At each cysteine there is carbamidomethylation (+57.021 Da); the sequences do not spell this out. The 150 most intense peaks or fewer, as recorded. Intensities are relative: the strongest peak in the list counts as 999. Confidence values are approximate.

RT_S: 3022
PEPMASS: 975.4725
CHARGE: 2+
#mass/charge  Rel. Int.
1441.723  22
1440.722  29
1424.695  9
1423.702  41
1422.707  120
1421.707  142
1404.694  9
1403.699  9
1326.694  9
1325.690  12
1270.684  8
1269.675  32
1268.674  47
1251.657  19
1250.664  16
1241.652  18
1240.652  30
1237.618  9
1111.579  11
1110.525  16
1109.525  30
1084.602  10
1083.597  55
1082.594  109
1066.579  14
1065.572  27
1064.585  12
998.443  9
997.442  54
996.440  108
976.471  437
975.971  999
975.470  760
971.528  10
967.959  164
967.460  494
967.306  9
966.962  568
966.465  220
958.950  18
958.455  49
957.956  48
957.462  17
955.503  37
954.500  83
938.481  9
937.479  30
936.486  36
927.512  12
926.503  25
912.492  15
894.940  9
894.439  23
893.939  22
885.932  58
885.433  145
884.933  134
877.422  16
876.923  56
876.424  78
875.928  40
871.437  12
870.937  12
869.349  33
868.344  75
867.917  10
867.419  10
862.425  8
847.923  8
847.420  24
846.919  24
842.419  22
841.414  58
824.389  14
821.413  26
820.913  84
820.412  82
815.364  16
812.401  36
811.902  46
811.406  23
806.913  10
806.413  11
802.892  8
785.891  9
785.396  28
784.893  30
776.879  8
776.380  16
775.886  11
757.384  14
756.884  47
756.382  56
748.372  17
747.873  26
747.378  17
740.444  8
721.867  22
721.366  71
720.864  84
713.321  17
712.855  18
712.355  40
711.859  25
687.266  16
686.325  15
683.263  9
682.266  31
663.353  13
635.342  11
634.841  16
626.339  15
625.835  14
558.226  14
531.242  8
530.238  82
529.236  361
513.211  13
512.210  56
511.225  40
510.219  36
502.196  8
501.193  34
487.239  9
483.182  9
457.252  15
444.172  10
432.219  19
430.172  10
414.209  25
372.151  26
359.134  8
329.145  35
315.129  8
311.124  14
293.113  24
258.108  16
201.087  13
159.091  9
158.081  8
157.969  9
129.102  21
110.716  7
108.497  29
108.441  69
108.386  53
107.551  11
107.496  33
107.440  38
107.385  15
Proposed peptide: QERDPSKIKWGDAGAEY [99%]
Elemental formula: C85H128N24O29; Calculated mass: 1948.9279 Da; Matched intensity: 89%; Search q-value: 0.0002; Protein: Glyceraldehyde-3-phosphate dehydrogenase (GAPDH, P04406); Residues: 78-94
Interpreted peaks: imm. W 159.091; int. AE 201.087; b2 258.108; y2-H2O 293.113; y2 311.124; int. DAGA 315.129; int. AGAE 329.145; int. WGD 359.134; b3 414.209; int. WGDA 430.172; y5 510.219; b4-H2O 511.225; b4-NH3 512.210; b4-NH3+i 513.211; b4 529.236; b4+i 530.238; b4+2i 531.242; b10-H2O^2 625.835; b10-H2O^2+i 626.339; b10^2 634.841; b10^2+i 635.342; b11^2 663.353; y7 682.266; y7+i 683.263; b12-H2O^2 711.859; b12-NH3^2 712.355; b12-NH3^2+i 712.855; b6 713.321; b12^2 720.864; b12^2+i 721.366; b12^2+2i 721.867; int. PSKIKW 740.444; b13-H2O^2 747.378; b13-NH3^2 747.873; b13-NH3^2+i 748.372; b13^2 756.382; b13^2+i 756.884; b13^2+2i 757.384; b14-H2O^2 775.886; b14-NH3^2 776.380; b14-NH3^2+i 776.879; b14^2 784.893; b14^2+i 785.396; b14^2+2i 785.891; b15-H2O^2 811.406; b15-NH3^2 811.902; b15-NH3^2+i 812.401; b15^2 820.412; b15^2+i 820.913; b15^2+2i 821.413; b7-NH3 824.389; b7 841.414; b7+i 842.419; y15^2 846.919; y15^2+i 847.420; y15^2+2i 847.923; y8 868.344; y8+i 869.349; b16-H2O^2 875.928; b16-NH3^2 876.424; b16-NH3^2+i 876.923; b16-NH3^2+2i 877.422; b16^2 884.933; b16^2+i 885.433; b16^2+2i 885.932; a8 926.503; a8+i 927.512; b8-H2O 936.486; b8 954.500; b8+i 955.503; parent-H2O^2 966.465; parent-NH3^2 966.962; parent-NH3^2+i 967.460; parent-NH3^2+2i 967.959; parent^2 975.470; parent^2+i 975.971; parent^2+2i 976.471; y9 996.440; y9+i 997.442; y9+2i 998.443; b9-H2O 1064.585; b9-NH3 1065.572; b9-NH3+i 1066.579; b9 1082.594; b9+i 1083.597; b9+2i 1084.602; y10 1109.525; y10+i 1110.525; y11 1237.618; b10-H2O 1250.664; b10-NH3 1251.657; b10 1268.674; b10+i 1269.675; b10+2i 1270.684; b11 1325.690; b11+i 1326.694; y13-H2O 1403.699; y13-H2O+i 1404.694; y13 1421.707; y13+i 1422.707; y13+2i 1423.702; y13+3i 1424.695; b12 1440.722; b12+i 1441.723

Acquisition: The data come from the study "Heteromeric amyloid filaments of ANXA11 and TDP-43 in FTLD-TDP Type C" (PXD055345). Taxon: Homo sapiens. Digested with chymotrypsin. The measurements used Q Exactive Plus as the mass spectrometer and HCD for fragmentation.